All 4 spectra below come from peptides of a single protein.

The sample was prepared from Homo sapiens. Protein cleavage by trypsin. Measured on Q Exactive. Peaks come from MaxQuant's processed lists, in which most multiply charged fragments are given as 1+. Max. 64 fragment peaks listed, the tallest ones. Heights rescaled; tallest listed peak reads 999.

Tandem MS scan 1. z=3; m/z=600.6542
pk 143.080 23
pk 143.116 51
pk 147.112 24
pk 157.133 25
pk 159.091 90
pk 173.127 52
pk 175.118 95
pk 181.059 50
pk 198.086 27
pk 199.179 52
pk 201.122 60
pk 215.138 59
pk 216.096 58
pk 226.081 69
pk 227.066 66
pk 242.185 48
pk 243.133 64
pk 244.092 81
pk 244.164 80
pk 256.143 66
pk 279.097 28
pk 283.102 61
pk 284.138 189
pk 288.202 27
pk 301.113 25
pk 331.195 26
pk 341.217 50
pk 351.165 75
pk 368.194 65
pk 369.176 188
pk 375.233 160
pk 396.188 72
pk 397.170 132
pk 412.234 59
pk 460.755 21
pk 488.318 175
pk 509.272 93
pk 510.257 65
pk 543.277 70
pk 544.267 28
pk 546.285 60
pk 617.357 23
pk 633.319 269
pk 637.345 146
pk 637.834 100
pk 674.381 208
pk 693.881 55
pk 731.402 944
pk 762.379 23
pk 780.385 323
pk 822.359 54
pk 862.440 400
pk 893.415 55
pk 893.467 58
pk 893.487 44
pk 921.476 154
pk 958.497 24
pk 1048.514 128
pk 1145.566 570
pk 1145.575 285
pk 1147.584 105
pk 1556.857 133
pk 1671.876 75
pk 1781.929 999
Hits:
#1 QDGIIKPWMGGEISLR (confidence 0.99)
Fragment matches: [(175.12, "y1"), (288.20, "y2"), (375.23, "y3"), (488.32, "y4"), (617.36, "y5"), (674.38, "y6"), (731.40, "y7"), (862.44, "y8"), (1048.51, "y9"), (1145.58, "y10"), (693.88, "y12^2"), (1556.86, "y14"), (1671.88, "y15"), (244.09, "b2"), (301.11, "b3"), (226.08, "b2-H2O"), (227.07, "b2-NH3"), (283.10, "b3-H2O"), (396.19, "b4-H2O"), (397.17, "b4-NH3"), (509.27, "b5-H2O"), (510.26, "b5-NH3"), (921.48, "b8-NH3"), (460.76, "b8-H2O^2"), (216.10, "a2"), (173.13, "internal IS-CO"), (201.12, "internal IS"), (215.14, "internal EI-CO"), (242.19, "internal IK"), (243.13, "internal EI"), (256.14, "internal PW-CO"), (284.14, "internal PW"), (412.23, "internal KPW"), (543.28, "internal KPWM"), (159.09, "immonium W")]

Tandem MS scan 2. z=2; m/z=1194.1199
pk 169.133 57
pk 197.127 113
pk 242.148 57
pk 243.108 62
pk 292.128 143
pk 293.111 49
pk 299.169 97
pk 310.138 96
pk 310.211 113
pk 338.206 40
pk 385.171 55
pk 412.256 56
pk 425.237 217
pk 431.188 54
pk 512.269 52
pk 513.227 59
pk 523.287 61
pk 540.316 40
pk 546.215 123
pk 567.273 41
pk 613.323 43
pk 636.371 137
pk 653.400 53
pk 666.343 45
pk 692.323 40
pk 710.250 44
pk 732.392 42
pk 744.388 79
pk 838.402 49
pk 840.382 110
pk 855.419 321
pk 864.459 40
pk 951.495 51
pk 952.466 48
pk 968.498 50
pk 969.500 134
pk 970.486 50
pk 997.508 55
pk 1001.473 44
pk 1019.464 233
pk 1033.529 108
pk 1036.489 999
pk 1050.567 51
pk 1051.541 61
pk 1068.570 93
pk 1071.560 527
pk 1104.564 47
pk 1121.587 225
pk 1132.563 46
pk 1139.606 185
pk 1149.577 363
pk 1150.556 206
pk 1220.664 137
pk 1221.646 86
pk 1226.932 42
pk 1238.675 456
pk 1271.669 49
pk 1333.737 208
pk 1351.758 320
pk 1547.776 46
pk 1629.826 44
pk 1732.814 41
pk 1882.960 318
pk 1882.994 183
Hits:
#1 QILGQLDGGSVAVLPVIDSTNQY (confidence 0.90)
Fragment matches: [(310.14, "y2"), (840.38, "y7"), (1036.49, "y9"), (1149.58, "y10"), (242.15, "b2"), (412.26, "b4"), (540.32, "b5"), (653.40, "b6"), (969.50, "b10"), (1068.57, "b11"), (1139.61, "b12"), (1238.68, "b13"), (1351.76, "b14"), (292.13, "y2-H2O"), (293.11, "y2-NH3"), (1019.46, "y9-NH3"), (1132.56, "y10-NH3"), (338.21, "b3-NH3"), (523.29, "b5-NH3"), (636.37, "b6-NH3"), (864.46, "b9-H2O"), (951.50, "b10-H2O"), (952.47, "b10-NH3"), (1050.57, "b11-H2O"), (1051.54, "b11-NH3"), (1121.59, "b12-H2O"), (1220.66, "b13-H2O"), (1221.65, "b13-NH3"), (1333.74, "b14-H2O"), (169.13, "internal PV-CO"), (197.13, "internal PV"), (243.11, "internal NQ"), (299.17, "internal LGQ"), (310.21, "internal VLP"), (425.24, "internal PVID"), (431.19, "internal STNQ"), (512.27, "internal PVIDS"), (613.32, "internal PVIDST")]

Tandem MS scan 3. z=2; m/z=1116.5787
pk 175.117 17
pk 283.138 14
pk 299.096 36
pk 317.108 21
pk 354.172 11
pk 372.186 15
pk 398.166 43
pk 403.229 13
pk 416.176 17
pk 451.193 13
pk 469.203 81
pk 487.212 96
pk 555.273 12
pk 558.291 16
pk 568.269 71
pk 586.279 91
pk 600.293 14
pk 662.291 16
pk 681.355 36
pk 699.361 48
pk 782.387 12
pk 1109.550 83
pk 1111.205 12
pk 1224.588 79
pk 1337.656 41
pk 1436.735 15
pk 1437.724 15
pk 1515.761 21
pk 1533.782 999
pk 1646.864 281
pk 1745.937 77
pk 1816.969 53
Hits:
#1 DGGSVAVLPVIDSTNQYLLDR (confidence 0.99)
Fragment matches: [(175.12, "y1"), (403.23, "y3"), (1109.55, "y9"), (1224.59, "y10"), (1337.66, "y11"), (1436.74, "y12"), (1533.78, "y13"), (1646.86, "y14"), (1745.94, "y15"), (1816.97, "y16"), (317.11, "b4"), (416.18, "b5"), (487.21, "b6"), (586.28, "b7"), (699.36, "b8"), (1515.76, "y13-H2O"), (299.10, "b4-H2O"), (398.17, "b5-H2O"), (469.20, "b6-H2O"), (568.27, "b7-H2O"), (681.36, "b8-H2O")]

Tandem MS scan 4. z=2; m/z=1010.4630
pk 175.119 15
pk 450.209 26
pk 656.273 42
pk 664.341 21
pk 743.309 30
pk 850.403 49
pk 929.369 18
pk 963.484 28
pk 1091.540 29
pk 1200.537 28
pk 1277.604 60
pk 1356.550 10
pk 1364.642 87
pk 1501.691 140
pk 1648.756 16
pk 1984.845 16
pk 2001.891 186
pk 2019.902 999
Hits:
#1 ANGEFHSGEQLGETLGMSR (confidence 0.99)
Fragment matches: [(175.12, "y1"), (450.21, "y4"), (664.34, "y6"), (850.40, "y8"), (963.48, "y9"), (1091.54, "y10"), (1277.60, "y12"), (1364.64, "y13"), (1501.69, "y14"), (1648.76, "y15"), (656.27, "b6"), (743.31, "b7"), (929.37, "b9"), (2019.90, "parent")]

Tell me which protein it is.
Bifunctional ligase/repressor BirA (birA, P06709, Escherichia coli).

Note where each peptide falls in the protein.
ANGEFHSGEQLGETLGMSR (15-33), QILGQLDGGSVAVLPVIDSTNQY (71-93), DGGSVAVLPVIDSTNQYLLDR (77-97), QDGIIKPWMGGEISLR (302-317).

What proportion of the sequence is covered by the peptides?
The peptides include 62 of the 321 residues of the protein (19%).